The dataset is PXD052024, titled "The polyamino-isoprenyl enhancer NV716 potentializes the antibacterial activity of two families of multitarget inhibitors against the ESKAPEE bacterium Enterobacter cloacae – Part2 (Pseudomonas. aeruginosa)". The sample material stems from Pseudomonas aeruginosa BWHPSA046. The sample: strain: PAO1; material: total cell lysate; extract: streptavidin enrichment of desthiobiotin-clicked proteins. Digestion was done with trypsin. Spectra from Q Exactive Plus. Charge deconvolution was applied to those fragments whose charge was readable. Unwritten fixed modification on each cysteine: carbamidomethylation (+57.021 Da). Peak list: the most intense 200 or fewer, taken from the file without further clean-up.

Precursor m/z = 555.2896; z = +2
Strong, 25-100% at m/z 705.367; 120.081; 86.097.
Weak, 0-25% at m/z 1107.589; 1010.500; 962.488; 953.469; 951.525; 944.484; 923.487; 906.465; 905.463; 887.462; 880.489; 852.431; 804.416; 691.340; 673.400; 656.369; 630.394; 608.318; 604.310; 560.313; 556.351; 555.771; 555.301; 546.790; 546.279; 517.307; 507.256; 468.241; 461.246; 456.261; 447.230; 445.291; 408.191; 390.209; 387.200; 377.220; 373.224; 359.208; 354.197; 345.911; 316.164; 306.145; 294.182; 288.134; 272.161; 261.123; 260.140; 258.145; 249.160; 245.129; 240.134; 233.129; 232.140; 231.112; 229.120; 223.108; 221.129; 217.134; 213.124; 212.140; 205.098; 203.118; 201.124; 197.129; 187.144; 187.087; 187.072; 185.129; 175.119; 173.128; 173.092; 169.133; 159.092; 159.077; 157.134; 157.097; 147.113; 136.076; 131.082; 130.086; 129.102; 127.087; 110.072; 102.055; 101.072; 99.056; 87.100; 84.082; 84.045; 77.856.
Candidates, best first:
* VGTFPFAASGR, probability 99%
Modified residues: none
Molecular formula: C51H76N14O14
Bonds covered: 9 of 10
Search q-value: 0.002
Protein: Dihydrolipoyl dehydrogenase (lpdG, Q9I3D1)
Location: 382-392
Neutral mass: 1108.565 Da
Peptide ends: one end was not made by the enzyme
Ion assignments:
120.081: Imm-F
129.102: a2
131.082: int. GT-CO
157.097: b2
159.077: int. GT
175.119: y1
217.134: int. FP-CO
232.140: y2
240.134: b3-H2O
245.129: int. FP
258.145: b3
288.134: int. GTF-H2O
306.145: int. GTF
316.164: int. PFA
387.200: b4-H2O
390.209: y4
461.246: y5
468.241: y9-H2O^2+
546.279: p-H2O^2+
608.318: y6
705.367: y7
852.431: y8
1010.500: y10